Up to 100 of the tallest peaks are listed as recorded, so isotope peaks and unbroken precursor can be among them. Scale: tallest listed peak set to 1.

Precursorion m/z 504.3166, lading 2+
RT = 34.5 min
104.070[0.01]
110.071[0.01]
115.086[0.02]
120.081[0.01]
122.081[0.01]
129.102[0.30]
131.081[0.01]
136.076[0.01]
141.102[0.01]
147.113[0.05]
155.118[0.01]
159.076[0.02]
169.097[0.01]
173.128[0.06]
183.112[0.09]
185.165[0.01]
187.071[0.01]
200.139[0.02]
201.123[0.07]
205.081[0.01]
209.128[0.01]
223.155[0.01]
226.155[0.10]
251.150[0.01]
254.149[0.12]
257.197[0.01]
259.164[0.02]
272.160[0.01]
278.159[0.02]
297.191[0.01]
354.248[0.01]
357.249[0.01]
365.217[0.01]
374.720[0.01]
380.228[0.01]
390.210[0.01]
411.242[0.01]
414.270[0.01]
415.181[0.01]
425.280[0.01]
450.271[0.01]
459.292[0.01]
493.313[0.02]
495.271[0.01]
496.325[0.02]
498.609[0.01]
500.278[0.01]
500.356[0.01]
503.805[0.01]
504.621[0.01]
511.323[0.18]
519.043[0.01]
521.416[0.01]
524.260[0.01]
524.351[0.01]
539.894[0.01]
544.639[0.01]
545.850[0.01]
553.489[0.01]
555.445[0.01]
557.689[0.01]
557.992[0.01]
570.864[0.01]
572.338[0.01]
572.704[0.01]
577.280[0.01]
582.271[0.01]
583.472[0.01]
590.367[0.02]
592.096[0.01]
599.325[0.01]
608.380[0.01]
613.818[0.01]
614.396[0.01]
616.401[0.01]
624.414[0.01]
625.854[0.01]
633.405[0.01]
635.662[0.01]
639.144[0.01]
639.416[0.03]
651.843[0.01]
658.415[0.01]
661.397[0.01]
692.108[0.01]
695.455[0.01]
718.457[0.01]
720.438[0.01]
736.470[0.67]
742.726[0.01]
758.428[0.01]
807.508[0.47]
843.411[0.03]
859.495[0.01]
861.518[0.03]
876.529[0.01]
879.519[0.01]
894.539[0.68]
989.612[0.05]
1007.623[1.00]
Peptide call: ISAPKPGPLK (0.99)
Monoisotopic mass: 1006.6175 Da
Mass error: +1.1 ppm
Explained intensity: 84%
Neutral mass: 1006.619 Da
Order not fixed by the main ion series: none
Peak annotations: [(147.113, "y1 +K"), (357.249, "y3 +PL"), (414.270, "y4 +G"), (511.323, "y5 +P"), (639.416, "y6 +K"), (736.470, "y7 +P"), (807.508, "y8 +A"), (894.539, "y9 +S"), (201.123, "b2 +IS"), (272.160, "b3 +A"), (374.720, "b8^2+"), (861.518, "b9 +L"), (129.102, "y1-18"), (876.529, "y9-18"), (183.112, "b2-18"), (254.149, "b3-18"), (173.128, "a2"), (1007.623, "precursor"), (131.081, "int. SA-28"), (141.102, "int. AP-28"), (159.076, "int. SA"), (169.097, "int. AP"), (226.155, "int. PK"), (297.191, "int. APK"), (365.217, "int. PGPL"), (380.228, "int. PKPG"), (590.367, "int. PKPGPL")]

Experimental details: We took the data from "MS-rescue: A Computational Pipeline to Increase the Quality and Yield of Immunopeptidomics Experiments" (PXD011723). The sample is from Homo sapiens. Immunopeptidomics of the Jurkat T-cell leukemia line, in which HLA class I peptides were isolated after cell lysis with different detergents at concentrations above or below their critical micelle concentration. The data serve to test a computational pipeline that refines peptide-spectrum assignment using the HLA allele binding specificities of the cell line. Recorded for this sample: strain: Jurkat; material: cells; health: T-cell acute lymphoblastic leukemia; treatment: lysis with Triton X-100; dose: 0.113% (w/v); detergent concentration: high relative to critical micelle concentration; extract: HLA class I immunoprecipitation (W6/32); fraction: pooled odd fractions. These peptides were analyzed without prior protease digestion. Analysis was carried out on Orbitrap Fusion Lumos.